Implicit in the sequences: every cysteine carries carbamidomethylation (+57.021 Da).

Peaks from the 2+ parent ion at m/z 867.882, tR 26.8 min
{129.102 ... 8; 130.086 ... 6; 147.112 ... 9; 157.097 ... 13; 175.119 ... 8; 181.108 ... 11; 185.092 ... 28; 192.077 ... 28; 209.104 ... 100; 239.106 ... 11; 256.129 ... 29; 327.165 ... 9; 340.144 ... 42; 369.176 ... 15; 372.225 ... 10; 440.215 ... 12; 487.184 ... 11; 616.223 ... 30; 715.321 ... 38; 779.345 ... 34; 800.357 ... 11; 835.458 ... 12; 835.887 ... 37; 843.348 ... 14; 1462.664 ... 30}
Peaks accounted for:
* 147.112 = y1
* 779.345 = y8
* 209.104 = b2
* 340.144 = b3
* 487.184 = b4
* 616.223 = b5
* 843.348 = b7
* 129.102 = y1-18
* 130.086 = y1-17
* 372.225 = y4-64
* 1462.664 = y14-64
* 181.108 = a2
* 835.887 = precursor-64(2+)
What it could be:
* AHMM(ox)EVQINGGDM(ox)AAK (90%)
Modifications: oxidation on M4 and oxidation on M13
Formula: C69H115N21O25S3
Taxon: Phaeocystis antarctica
Measured neutral mass: 1733.749 Da
Residues whose order the peaks leave open: A1-H2, V6-Q7, N9-A15

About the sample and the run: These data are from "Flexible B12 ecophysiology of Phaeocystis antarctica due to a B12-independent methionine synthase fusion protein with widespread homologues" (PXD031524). Organism(s): Phaeocystis antarctica. The study examines how the Antarctic haptophyte Phaeocystis antarctica responds to a matrix of iron and vitamin B12 conditions, testing whether it requires B12. Cultures were analysed by label-free shotgun proteomics with proteogenomics, which detected a B12-independent methionine synthase fusion protein (MetE-fusion). The digestion used trypsin. Spectra were acquired on Q Exactive.